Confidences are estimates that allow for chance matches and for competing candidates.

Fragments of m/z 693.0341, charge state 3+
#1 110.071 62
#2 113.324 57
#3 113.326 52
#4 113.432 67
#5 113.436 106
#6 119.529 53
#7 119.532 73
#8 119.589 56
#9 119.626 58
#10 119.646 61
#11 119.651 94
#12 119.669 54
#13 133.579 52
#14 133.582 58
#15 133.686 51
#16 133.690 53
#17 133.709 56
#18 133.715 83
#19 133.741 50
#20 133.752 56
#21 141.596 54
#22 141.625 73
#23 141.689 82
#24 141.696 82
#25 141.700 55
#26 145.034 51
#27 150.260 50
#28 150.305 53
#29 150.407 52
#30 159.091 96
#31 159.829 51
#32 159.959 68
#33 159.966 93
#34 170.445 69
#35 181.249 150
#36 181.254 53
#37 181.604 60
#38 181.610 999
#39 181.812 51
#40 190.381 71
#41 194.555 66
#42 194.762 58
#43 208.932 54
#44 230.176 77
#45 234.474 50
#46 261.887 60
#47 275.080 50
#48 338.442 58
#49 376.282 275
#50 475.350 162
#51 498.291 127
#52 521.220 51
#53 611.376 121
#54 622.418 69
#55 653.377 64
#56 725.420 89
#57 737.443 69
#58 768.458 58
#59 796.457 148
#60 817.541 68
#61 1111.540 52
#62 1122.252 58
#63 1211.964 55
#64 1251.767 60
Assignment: [TMT6plex]-PGNINAWDNEDFVK[TMT6plex] (confidence 0.99)
Elemental formula: C88[13C]8H143N21[15N]2O28 | Calculated mass: 2076.0682 Da | Mass error: +5.9 ppm | Backbone bonds with an ion: 8 of 13 | Protein's organism: Escherichia coli
Peaks accounted for: 376.282 -> y1; 475.350 -> y2; 622.418 -> y3; 737.443 -> y4; 498.291 -> b3; 611.376 -> b4; 725.420 -> b5; 796.457 -> b6; 768.458 -> a6; 159.091 -> W immonium

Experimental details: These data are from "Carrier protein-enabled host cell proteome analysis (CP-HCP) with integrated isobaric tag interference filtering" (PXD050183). This one is from Escherichia coli. The sample: strain: DH5-alpha; material: cell lysate digest; medium: LB broth. The protease used was trypsin. The measurements used Orbitrap Fusion as the mass spectrometer and HCD for fragmentation.